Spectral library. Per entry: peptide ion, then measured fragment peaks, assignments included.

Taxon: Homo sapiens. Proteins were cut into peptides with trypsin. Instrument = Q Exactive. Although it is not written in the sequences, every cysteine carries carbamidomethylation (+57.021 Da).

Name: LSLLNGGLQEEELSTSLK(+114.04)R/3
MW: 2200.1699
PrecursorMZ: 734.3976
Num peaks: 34
101.071 14 imm Q
102.055 18 imm E
114.055 19
129.101 29
148.474 17
173.128 60 a2
175.118 52 y1
187.144 19
201.122 47 b2
220.694 14
229.092 14 int(NGG)
241.081 18 int(EE-H2O)
259.090 16 int(EE)
296.194 44 b3-H2O
314.207 17 b3
320.167 16
356.516 18
617.366 34 y4
621.155 17
650.406 16
717.131 21
718.418 42 y5
736.038 18
736.170 100
805.444 83 y6
888.444 25
918.530 30 y7
946.009 17
1047.566 22 y8
1176.603 24 y9
1266.683 21
1269.109 20
1305.650 33 y10
1931.315 20
Conf.: 0.99

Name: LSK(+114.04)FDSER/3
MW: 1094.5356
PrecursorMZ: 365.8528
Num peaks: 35
110.072 37
115.050 24
120.081 46 imm F
122.700 9
128.551 11
129.103 58
130.086 13
136.075 41
137.791 9
140.144 15
141.102 39
147.113 15
166.085 10
173.129 24 a2
175.119 33 y1
201.123 24 b2
207.113 11
214.117 11
246.454 10
255.144 16
266.138 21
271.140 23
273.157 14
276.980 35
294.171 33
304.161 26 y2
321.175 17
391.194 100 y3
419.704 17
448.214 14 y6^2
463.728 15
506.219 60 y4
508.228 12
585.286 14
653.288 79 y5
Conf.: 0.99

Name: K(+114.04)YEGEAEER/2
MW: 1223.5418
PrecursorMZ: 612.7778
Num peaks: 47
101.301 2
129.102 5
136.075 2 imm Y
141.102 17
175.118 13 y1
187.071 3 int(EG)
210.817 2
229.004 2
235.758 2
250.639 2
292.166 2
301.998 2
304.160 19 y2
321.191 4
323.770 2
343.174 3
349.186 4
355.068 7
356.068 7
357.068 10
357.787 2
361.187 3
378.213 15 a2
406.206 17 b2
433.203 4 y3
463.875 3
478.229 3
504.241 15 y4
535.250 20 b3
555.759 17
560.741 4
575.257 4
584.266 25
595.758 3
603.771 7 precursor-H2O^2
633.280 7 y5
670.652 2
690.304 57 y6
721.307 3 b5
723.663 2
801.335 13 y7-H2O
819.344 100 y7
888.741 2
948.401 2
982.408 47 y8
992.365 3
1037.294 2
Conf.: 0.99